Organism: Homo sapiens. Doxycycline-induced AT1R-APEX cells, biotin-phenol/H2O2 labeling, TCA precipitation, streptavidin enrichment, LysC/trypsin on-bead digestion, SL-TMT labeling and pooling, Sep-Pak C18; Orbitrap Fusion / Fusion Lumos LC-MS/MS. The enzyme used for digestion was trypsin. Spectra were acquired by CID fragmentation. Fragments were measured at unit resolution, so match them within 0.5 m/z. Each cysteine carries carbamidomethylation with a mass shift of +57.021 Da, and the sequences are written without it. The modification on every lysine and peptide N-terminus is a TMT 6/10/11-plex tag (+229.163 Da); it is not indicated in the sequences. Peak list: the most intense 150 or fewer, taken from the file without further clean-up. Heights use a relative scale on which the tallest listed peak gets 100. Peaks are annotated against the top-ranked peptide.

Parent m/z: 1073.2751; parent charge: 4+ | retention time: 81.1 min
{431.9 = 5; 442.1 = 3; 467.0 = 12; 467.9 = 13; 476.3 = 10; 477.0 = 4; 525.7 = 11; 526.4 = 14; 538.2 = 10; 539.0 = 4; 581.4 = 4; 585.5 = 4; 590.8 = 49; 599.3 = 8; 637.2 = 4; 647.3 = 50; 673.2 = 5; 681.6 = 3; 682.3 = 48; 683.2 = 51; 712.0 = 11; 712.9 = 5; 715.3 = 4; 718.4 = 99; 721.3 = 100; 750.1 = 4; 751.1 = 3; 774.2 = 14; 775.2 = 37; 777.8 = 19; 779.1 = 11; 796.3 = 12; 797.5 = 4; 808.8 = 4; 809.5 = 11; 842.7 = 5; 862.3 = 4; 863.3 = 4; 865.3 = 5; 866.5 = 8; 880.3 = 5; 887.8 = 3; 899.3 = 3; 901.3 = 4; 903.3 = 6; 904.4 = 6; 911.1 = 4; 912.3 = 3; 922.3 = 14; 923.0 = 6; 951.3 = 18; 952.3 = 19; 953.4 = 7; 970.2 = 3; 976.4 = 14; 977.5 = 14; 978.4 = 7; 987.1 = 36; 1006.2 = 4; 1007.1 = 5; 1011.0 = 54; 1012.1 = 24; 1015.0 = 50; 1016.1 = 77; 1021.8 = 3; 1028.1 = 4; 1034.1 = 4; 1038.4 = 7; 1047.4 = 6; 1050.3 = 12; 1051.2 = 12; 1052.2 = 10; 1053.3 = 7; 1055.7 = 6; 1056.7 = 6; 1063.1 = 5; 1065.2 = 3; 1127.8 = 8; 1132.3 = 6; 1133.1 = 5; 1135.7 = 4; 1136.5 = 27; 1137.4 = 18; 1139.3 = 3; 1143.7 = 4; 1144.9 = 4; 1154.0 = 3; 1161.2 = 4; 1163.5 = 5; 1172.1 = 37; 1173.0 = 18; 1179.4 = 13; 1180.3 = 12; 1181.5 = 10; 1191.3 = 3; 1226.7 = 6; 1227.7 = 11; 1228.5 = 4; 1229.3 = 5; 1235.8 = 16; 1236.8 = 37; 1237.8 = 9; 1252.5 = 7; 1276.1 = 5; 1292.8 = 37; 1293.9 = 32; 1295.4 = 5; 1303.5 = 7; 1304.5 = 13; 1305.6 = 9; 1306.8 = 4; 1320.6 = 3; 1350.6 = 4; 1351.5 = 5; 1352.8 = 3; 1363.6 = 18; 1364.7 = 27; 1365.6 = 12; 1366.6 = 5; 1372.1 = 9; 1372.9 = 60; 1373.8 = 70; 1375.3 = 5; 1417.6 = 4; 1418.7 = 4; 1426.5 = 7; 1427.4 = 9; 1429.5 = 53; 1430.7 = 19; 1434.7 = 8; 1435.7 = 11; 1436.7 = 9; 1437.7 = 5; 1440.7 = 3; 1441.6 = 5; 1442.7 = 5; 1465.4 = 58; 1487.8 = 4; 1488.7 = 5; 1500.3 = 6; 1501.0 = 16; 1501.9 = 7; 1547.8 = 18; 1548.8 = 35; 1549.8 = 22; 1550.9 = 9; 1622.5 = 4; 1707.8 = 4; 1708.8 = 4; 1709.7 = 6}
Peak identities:
- y4, 538.2
- y5 +V, 637.2
- y8 +PEL, 976.4
- y12, 1440.7
- y15^2 +CEL, 922.3
- y17^2 +GE, 1015.0
- y21^2, 1235.8
- y23^2 +CL, 1372.1
- b5, 880.3
- b6 +A, 951.3
- b7 +V, 1050.3
- b8 +E, 1179.4
- b11 +LAA, 1434.7
- b12 +L, 1547.8
- b13 +C, 1707.8
- b21^2, 1304.5
- b24-H2O^2, 1465.4
- y4 M+1, 539.0
- b8 M+1, 1180.3
- b13 M+1, 1708.8
Ranking:
- CPYETAVELAALCLQAELGECELPEHTPELVSEFR [highly likely, 90%]
Modifications: only the fixed ones
Calculated monoisotopic mass: 4289.0533 Da
Precursor error: +4.2 ppm
Bonds covered: 15 of 34
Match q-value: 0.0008
Source protein: Band 4.1-like protein 4B (EPB41L4B, Q9H329)
Location: 196-230
Measured neutral mass: 4289.071 Da